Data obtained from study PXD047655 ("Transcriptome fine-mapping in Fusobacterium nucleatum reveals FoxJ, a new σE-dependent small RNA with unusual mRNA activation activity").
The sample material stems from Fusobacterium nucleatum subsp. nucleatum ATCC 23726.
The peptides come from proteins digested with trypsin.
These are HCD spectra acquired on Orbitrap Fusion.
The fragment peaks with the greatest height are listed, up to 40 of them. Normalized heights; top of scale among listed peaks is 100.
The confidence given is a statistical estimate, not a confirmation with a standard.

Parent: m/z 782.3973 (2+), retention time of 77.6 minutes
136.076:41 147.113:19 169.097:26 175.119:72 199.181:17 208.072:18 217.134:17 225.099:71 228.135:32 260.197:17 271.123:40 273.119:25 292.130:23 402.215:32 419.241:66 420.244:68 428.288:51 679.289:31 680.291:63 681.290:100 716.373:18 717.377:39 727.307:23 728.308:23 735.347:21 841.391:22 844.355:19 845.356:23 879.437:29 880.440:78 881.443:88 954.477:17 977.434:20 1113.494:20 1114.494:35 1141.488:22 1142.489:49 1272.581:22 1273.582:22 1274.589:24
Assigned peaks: b2+ = 225.099 | y4+ = 428.288 | Y immonium = 136.076 | y1+ = 147.113 | y2+ = 260.197
Peptide call: SHN(deam)AGVFSAYTPAIK, probability 25%
Measured neutral mass: 1562.780 Da